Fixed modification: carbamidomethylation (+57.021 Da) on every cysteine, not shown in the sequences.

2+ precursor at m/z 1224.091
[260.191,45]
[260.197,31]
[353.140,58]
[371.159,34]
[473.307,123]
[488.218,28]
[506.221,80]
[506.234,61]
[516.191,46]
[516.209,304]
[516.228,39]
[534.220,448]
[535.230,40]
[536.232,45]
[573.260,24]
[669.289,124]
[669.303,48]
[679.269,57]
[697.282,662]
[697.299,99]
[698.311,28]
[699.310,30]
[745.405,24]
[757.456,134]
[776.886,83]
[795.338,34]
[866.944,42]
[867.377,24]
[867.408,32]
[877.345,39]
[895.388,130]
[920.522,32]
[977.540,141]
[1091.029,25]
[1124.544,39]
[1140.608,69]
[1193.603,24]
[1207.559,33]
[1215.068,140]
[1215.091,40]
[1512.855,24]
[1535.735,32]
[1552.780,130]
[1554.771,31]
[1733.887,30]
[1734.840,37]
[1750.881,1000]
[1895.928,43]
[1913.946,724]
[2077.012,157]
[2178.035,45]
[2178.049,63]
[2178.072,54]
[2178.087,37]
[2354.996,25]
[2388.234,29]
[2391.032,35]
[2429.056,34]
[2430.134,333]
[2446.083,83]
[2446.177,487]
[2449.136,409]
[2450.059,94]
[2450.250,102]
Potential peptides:
- [-17.0265]-QSATYYPTPNSNYGYGNINVLK (confidence 99%)
Chemical formula: C111H159N27O36; Intensity explained: 62%; Bond coverage: 11 of 21; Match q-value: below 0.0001; Measured neutral mass: 2446.167 Da; Residues the ladder does not order: Q1-A3, P7-T8, P9-N12, G16-I18, N19-V20, L21-K22
Identified fragments:
260.197  y2+
371.159  b4+
473.307  y4+
516.209  b5-H2O+
534.220  b5+
669.289  a6+
679.269  b6-H2O+
697.282  b6+
757.456  y7+
776.886  y14++
866.944  y16-H2O++
895.388  b8+
920.522  y8+
977.540  y9+
1140.608  y10+
1215.068  prec-H2O++
1535.735  y14-NH3+
1552.780  y14+
1750.881  y16+
1895.928  y17-H2O+
1913.946  y17+
2077.012  y18+
2178.049  y19+

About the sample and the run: Source species: Chryseobacterium nematophagum. Digestion enzyme: trypsin. Spectrometer: timsTOF HT.